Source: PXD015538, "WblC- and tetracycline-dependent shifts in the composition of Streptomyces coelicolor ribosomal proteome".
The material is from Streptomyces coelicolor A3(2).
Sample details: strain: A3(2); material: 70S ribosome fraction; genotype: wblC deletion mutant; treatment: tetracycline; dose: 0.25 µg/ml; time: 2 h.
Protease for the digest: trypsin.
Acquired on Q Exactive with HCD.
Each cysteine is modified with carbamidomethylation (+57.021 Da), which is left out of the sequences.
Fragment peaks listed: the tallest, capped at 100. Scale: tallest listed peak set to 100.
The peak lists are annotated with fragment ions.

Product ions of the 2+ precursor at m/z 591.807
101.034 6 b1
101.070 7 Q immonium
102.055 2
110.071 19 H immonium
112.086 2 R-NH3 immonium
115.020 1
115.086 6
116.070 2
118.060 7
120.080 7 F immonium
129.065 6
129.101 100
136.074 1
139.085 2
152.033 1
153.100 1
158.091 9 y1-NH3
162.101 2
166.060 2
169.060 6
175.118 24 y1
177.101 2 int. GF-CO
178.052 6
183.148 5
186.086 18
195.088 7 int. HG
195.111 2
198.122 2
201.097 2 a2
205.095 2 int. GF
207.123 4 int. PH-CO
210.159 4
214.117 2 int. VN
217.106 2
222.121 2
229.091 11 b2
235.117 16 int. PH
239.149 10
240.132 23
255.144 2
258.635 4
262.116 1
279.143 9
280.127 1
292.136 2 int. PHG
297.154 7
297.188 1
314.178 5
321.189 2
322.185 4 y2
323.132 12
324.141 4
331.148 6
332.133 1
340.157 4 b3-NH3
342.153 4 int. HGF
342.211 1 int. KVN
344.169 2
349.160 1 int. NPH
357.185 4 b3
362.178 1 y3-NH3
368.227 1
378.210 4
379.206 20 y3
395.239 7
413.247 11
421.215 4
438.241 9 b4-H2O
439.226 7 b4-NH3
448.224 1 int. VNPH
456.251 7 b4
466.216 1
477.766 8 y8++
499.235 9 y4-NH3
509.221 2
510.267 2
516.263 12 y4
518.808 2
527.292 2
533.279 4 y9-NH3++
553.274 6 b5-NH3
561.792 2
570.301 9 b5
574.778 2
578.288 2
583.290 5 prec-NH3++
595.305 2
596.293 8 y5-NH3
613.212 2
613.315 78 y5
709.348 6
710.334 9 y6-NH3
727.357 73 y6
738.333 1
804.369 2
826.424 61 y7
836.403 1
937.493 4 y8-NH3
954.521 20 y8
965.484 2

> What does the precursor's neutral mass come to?
In daltons, 1181.599, from (m/z − 1.00728) × 2.

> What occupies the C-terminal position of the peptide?
R, that is, arginine.

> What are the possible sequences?
[Carbamyl]-GQKVNPHGFR [0.90]

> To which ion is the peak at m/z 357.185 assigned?
m/z: 357.185 | Ion: b3 | Description: the first 3 residues (GQK), charge 1+

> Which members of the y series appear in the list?
y1, y2, y3, y4, y5, y6, y7 and y8.

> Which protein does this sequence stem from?
Small ribosomal subunit protein uS3 (rpsC, Q9L0D4), residues 2 to 11.